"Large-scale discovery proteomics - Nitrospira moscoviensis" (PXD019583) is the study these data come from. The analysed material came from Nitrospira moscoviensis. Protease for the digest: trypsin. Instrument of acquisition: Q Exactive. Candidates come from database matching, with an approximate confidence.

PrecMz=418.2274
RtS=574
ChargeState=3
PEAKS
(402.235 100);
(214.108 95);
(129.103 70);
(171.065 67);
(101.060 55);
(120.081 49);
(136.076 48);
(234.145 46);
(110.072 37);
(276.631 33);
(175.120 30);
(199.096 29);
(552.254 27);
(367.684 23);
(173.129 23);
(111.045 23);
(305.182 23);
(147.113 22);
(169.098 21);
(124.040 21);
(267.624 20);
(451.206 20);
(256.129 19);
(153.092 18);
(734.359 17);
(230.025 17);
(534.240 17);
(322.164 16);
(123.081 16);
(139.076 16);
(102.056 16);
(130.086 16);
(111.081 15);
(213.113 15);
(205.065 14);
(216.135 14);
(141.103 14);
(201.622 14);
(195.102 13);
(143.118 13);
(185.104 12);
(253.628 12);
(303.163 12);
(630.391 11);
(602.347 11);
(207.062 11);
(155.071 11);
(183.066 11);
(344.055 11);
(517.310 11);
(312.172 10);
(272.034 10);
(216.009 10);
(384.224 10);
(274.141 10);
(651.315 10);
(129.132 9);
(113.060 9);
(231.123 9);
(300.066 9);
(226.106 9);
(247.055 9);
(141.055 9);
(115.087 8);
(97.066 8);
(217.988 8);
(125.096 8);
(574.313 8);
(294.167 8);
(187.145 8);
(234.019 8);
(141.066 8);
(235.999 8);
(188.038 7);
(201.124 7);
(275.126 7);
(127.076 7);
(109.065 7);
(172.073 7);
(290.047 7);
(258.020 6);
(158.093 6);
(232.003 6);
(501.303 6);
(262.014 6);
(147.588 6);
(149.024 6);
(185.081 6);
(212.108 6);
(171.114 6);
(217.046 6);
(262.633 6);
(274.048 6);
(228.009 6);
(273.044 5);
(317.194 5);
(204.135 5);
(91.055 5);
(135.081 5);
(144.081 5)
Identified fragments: immonium E 102.056 | immonium H 110.072 | y1-H2O 129.103 | y1-NH3 130.086 | y1 147.113 | y3++ 153.092 | b1 185.104 | y4++ 201.622 | y2-H2O 216.135 | b3++ 226.106 | y2 234.145 | internal PAS 256.129 | b4-H2O++ 267.624 | b4++ 276.631 | a2 294.167 | y3 305.182 | b2 322.164 | b6-H2O++ 367.684 | y4-H2O 384.224 | y4 402.235 | b3 451.206 | y5 501.303 | b4-H2O 534.240 | b4 552.254 | y6 602.347 | b5 651.315 | b6-H2O 734.359
Possible sequences:
* [Formyl]-RHETVTVPASK	medium
Measured neutral mass: 1251.660 Da